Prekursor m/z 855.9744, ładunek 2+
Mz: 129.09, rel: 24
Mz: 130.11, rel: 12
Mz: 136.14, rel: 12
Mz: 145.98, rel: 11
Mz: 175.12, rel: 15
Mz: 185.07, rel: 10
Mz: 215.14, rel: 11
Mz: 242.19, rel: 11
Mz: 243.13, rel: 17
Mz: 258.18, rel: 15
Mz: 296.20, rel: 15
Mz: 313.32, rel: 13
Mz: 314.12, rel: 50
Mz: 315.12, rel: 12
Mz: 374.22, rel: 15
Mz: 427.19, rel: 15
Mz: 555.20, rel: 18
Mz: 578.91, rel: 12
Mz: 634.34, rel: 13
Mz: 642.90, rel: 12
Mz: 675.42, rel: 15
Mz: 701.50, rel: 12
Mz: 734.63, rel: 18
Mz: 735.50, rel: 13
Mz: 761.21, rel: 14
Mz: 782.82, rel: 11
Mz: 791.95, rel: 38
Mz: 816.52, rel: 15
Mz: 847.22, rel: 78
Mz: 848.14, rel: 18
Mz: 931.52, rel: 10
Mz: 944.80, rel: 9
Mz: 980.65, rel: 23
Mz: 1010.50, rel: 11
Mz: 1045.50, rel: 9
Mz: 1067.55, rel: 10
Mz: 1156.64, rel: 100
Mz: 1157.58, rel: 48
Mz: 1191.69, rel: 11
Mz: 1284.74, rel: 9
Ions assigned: 1156.64: y10, 847.22: precursor-18^2, 314.12: b3, 1157.58: y10 iso1, 791.95: y14^2, 129.09: y1-18, 555.20: b5, 243.13: b2, 816.52: y7, 374.22: y3, 296.20: b3-18, 427.19: b4, 634.34: b6-18, 642.90: y11^2, 578.91: y10^2, 701.50: y6, 1010.50: b9, 215.14: a2, 931.52: y8, 1284.74: y11
Leading candidate: ELALQPKDDIVDRAK
Estimated probability: 99%
Competing matches: none close
Formula: C74H127N21O25 | Mass error: +1.8 ppm | Intensity explained: 67% | Cleavages seen: 9 of 14 | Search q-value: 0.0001 | Protein match: Glycine--tRNA ligase (GARS1, P41250) | Species: Homo sapiens | Neutral mass: 1709.934 Da

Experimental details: The sample was taken from Homo sapiens. The sample: strain: HEK; material: cell lysate; extract: GFP-Trap immunoprecipitation, on-bead trypsin/LysC digest; time: 2 days after transfection. The digestion used trypsin. Recorded with HCD fragmentation (instrument: Orbitrap Fusion). Expect fragment mass errors of up to 0.5 m/z.